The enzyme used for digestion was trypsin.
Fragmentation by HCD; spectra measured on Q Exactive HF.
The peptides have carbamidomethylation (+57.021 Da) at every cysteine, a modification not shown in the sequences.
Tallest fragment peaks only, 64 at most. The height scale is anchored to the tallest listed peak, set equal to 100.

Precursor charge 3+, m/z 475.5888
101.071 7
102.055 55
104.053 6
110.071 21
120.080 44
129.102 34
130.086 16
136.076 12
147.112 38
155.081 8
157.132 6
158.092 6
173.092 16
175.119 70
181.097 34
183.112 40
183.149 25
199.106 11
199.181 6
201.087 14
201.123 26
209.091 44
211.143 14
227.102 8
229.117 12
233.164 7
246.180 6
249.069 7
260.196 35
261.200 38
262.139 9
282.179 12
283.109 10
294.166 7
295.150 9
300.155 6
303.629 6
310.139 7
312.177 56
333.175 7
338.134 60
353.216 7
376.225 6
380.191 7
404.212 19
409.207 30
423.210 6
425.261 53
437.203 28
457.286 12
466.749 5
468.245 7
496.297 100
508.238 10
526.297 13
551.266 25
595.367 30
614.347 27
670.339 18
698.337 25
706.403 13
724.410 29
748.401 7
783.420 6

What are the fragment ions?
m/z 101.071: imm. Q
m/z 102.055: imm. E
m/z 110.071: imm. H
m/z 120.080: imm. F
m/z 129.102: y1-H2O
m/z 130.086: y1-NH3
m/z 147.112: y1
m/z 262.139: y2
m/z 294.166: b2
m/z 333.175: y3
m/z 404.212: y4
m/z 423.210: b3
m/z 551.266: b4
m/z 614.347: y6
m/z 670.339: a5
m/z 698.337: b5

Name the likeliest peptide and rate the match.
RHEQFIPIAADK (good)

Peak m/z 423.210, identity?
The peak at m/z 423.210 is assigned to b3, which represents the first 3 residues (RHE), charge 1+.